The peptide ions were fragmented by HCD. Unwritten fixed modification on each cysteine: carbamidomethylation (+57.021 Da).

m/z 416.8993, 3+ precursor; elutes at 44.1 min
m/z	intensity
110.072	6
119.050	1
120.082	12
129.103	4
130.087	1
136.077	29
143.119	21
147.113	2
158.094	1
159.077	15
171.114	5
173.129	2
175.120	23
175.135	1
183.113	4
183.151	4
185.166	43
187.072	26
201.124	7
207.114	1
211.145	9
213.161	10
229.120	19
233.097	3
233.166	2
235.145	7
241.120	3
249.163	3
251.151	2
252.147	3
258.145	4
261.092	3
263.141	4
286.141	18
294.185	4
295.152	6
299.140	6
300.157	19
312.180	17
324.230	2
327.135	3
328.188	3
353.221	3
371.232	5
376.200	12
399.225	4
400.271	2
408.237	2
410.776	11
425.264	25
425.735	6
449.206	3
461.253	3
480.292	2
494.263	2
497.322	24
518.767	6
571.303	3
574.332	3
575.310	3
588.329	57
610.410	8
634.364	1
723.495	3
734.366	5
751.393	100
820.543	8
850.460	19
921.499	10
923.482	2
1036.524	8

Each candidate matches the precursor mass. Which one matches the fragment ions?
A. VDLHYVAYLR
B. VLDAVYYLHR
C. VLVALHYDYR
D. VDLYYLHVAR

Choice B, VLDAVYYLHR. How many b and y ions does each candidate match? 5 for A, 16 for B, 5 for C and 5 for D.

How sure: 0.99
Peaks accounted for:
- 175.120: y1
- 312.180: y2
- 425.264: y3
- 588.329: y4
- 751.393: y5
- 376.200: y5 2+
- 850.460: y6
- 425.735: y6 2+
- 921.499: y7
- 461.253: y7 2+
- 1036.524: y8
- 518.767: y8 2+
- 575.310: y9 2+
- 213.161: b2
- 328.188: b3
- 399.225: b4
- 158.094: y1-NH3
- 295.152: y2-NH3
- 408.237: y3-NH3
- 571.303: y4-NH3
- 734.366: y5-NH3
- 185.166: a2
- 371.232: a4
- 143.119: int. AV-CO
- 159.077: int. DA-CO
- 171.114: int. AV
- 187.072: int. DA
- 201.124: int. LD-CO
- 229.120: int. LD
- 235.145: int. VY-CO
- 251.151: int. LH
- 263.141: int. VY
- 286.141: int. DAV
- 299.140: int. YY-CO
- 300.157: int. LDA
- 327.135: int. YY
- 449.206: int. DAVY
- 110.072: imm. H
- 136.077: imm. Y